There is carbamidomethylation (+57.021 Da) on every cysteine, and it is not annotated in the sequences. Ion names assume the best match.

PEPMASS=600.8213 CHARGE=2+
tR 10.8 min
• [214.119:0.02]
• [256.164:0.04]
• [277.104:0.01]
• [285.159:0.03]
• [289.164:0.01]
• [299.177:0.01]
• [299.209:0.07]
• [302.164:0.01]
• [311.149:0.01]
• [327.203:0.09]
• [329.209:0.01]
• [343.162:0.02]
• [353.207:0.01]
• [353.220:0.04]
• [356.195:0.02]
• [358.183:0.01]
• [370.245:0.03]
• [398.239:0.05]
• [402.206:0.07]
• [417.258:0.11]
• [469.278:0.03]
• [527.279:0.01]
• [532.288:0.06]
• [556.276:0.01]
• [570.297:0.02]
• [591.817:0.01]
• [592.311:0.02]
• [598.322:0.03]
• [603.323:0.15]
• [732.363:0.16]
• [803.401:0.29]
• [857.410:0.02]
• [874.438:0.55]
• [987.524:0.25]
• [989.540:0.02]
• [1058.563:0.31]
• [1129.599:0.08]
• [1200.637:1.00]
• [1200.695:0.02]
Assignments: 289.164 -> y3 +GGR | 417.258 -> y4 +K | 532.288 -> y5 +D | 603.323 -> y6 +A | 302.164 -> y6^2+ | 732.363 -> y7 +E | 803.401 -> y8 +A | 402.206 -> y8^2+ | 874.438 -> y9 +A | 987.524 -> y10 +I | 1058.563 -> y11 +A | 1129.599 -> y12 +A | 214.119 -> b3 +AAA | 327.203 -> b4 +I | 398.239 -> b5 +A | 469.278 -> b6 +A | 598.322 -> b7 +E | 857.410 -> y9-NH3 | 299.209 -> a4 | 370.245 -> a5 | 591.817 -> precursor-H2O^2+ | 592.311 -> precursor-NH3^2+ | 1200.637 -> precursor | 256.164 -> internal AAI | 343.162 -> internal AAEA
Matches: {"AAAIAAEADKGGR": "almost certain, 99%"}
PTMs: none | Formula: C49H85N17O18 | Explained intensity: 94% | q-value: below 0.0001 | Taxon: Brucella abortus | Measured neutral mass: 1199.628 Da | Order not shown by the fragments: G11-R13

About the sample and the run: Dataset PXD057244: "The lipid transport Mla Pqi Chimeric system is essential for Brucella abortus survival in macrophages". Sample from Brucella abortus. The sample: material: cell lysate; extract: Strep-tag affinity pull-down of MpcA (MagStrep XT beads). The proteins were cleaved with trypsin. The experiment used timsTOF Pro as its mass spectrometer.